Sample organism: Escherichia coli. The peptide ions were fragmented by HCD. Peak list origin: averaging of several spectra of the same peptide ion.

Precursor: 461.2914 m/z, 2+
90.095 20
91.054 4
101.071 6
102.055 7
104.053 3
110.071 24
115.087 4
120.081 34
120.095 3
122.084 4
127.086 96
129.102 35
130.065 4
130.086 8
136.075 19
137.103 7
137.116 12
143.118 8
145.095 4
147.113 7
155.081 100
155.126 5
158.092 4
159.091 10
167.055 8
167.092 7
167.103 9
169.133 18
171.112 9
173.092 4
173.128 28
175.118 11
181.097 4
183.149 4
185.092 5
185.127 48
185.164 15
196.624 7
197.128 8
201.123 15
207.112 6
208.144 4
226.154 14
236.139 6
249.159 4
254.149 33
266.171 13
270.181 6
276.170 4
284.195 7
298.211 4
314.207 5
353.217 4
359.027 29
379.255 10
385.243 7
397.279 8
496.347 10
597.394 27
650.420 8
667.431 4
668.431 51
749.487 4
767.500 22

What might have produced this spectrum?
GPVATVLVR(+10.01)
Match probability: 99%

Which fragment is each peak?
m/z 127.086: a2
m/z 143.118: int(VA-CO)
m/z 145.095: int(AT-CO)
m/z 155.081: b2
m/z 169.133: int(PV-CO)
m/z 171.112: int(VA)
m/z 173.092: int(AT)
m/z 173.128: int(TV-CO)
m/z 185.127: y1
m/z 197.128: int(PV)
m/z 201.123: int(TV)
m/z 226.154: a3
m/z 236.139: b3-H2O
m/z 254.149: b3
m/z 284.195: y2
m/z 314.207: int(TVL)
m/z 385.243: int(ATVL)
m/z 397.279: y3
m/z 496.347: y4
m/z 597.394: y5
m/z 650.420: y6-H2O
m/z 668.431: y6
m/z 749.487: y7-H2O
m/z 767.500: y7

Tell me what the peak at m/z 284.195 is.
The peak at m/z 284.195 is the ion y2, which here means the last 2 residues (VR), charge 1+.